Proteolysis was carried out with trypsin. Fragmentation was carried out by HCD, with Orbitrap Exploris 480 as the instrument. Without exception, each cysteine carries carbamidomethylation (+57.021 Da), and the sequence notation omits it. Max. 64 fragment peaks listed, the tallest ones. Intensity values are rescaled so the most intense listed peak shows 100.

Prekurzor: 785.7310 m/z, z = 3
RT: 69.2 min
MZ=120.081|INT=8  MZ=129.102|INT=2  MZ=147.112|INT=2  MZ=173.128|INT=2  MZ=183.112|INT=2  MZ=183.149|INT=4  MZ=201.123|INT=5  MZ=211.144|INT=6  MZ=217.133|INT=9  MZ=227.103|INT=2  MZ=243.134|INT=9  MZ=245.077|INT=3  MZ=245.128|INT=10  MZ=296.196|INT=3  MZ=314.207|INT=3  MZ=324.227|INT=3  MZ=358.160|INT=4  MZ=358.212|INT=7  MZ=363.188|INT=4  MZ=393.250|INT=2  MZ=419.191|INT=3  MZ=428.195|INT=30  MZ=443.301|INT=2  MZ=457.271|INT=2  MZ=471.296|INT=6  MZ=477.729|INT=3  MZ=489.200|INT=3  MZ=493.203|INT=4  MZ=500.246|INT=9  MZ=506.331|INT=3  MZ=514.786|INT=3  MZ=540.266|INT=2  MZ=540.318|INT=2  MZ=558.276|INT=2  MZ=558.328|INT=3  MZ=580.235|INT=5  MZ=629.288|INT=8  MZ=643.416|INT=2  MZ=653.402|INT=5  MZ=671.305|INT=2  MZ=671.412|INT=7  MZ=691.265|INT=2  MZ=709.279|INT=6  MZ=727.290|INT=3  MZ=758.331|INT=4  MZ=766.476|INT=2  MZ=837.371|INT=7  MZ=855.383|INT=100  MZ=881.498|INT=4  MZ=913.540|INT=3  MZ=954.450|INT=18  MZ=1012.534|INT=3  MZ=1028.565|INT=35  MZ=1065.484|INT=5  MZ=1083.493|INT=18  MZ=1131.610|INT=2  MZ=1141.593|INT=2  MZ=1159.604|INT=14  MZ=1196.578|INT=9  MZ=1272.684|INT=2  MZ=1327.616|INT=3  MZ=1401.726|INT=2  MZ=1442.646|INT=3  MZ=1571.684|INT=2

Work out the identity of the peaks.
147.112,y1+
363.188,y3+
500.246,y4+
629.288,y5+
758.331,y6+
855.383,y7+
428.195,y7++
954.450,y8+
477.729,y8++
1083.493,y9+
1196.578,y10+
1327.616,y11+
1442.646,y12+
1571.684,y13+
245.128,b2+
358.212,b3+
471.296,b4+
558.328,b5+
671.412,b6+
913.540,b8+
1028.565,b9+
1159.604,b10+
1272.684,b11+
1401.726,b12+
129.102,y1-H2O+
837.371,y7-H2O+
419.191,y7-H2O++
1065.484,y9-H2O+
540.318,b5-H2O+
653.402,b6-H2O+
1141.593,b10-H2O+
217.133,a2+
443.301,a4+
643.416,a6+
1131.610,a10+
173.128,IS-CO internal
183.112,IS-H2O internal
183.149,PI-CO internal
201.123,IS internal
211.144,PI internal
227.103,PE internal
243.134,LE internal
245.077,ED internal
296.196,IIS-H2O internal
314.207,IIS internal
324.227,PII internal
358.160,LED internal
489.200,LEDM internal
493.203,PEEH internal
580.235,PEEHS internal
709.279,PEEHSE internal
120.081,imm F

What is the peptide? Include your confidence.
FPIISILEDMLEVPEEHSEK
Confidence: strong, 95%
Alternatives: n/a

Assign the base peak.
m/z 855.383 = y7+; the last 7 residues (PEEHSEK), charge 1+.